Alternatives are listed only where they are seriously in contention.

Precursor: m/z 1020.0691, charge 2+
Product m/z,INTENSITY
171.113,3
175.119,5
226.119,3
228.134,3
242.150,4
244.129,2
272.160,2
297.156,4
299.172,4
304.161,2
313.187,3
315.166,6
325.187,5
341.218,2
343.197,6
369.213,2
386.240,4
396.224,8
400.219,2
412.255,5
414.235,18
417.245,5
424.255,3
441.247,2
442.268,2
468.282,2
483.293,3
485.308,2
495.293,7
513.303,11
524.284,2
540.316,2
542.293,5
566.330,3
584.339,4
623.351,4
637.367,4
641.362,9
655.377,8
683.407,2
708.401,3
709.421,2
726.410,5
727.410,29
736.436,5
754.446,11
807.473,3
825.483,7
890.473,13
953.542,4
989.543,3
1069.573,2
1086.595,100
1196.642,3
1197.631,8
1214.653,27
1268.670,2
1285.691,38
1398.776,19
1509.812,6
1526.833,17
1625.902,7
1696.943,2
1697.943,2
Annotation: y1 175.119 | y2 304.161 | y3 417.245 | y6 727.410 | y7 890.473 | y8 989.543 | y9 1086.595 | y10 1214.653 | y11 1285.691 | y12 1398.776 | y13 1526.833 | y14 1625.902 | y15 1696.943 | b2 171.113 | b3 242.150 | b4 343.197 | b5 414.235 | b6 513.303 | b7 641.362 | b8 754.446 | b9 825.483 | b10 953.542 | y3-NH3 400.219 | y9-NH3 1069.573 | y10-H2O 1196.642 | y10-NH3 1197.631 | y11-NH3 1268.670 | y13-NH3 1509.812 | b4-H2O 325.187 | b5-H2O 396.224 | b6-H2O 495.293 | b7-H2O 623.351 | b8-H2O 736.436 | b9-H2O 807.473 | a5 386.240 | a6 485.308 | int(QP) 226.119 | int(VQ) 228.134 | int(AAT) 244.129 | int(TAV) 272.160 | int(AQP) 297.156 | int(AVQ) 299.172 | int(QLA) 313.187 | int(AATA) 315.166 | int(VQL) 341.218 | int(AVQL) 412.255 | int(PNVL) 424.255 | int(QLAQ) 441.247 | y15 isotope 1697.943
Suggested sequence: VAATAVQLAQPVYPNVLER
P(correct): 99%
Precursor error: +1.2 ppm; Intensity explained: 90%; Backbone bonds with an ion: 15 of 18; Protein match: Alanine--tRNA ligase (alaS, P74423); Measured neutral mass: 2038.124 Da; Stretches of unproven order: V1-A2, P14-V16

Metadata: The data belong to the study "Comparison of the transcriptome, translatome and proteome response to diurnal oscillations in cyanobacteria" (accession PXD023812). organism=Synechocystis sp. PCC 6803 substr. GT-I. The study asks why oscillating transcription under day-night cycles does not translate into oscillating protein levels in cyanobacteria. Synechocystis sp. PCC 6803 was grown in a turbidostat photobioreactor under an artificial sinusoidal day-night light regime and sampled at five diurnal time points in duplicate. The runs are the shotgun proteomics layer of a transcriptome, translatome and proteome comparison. Sample details: strain: PCC 6803 substrain GT-I; material: cells; medium: BG-11; setting: turbidostat photobioreactor, artificial day-night light regime, 7% CO2. Proteins were proteolysed with trypsin. Instrument and fragmentation method: Q Exactive HF, HCD.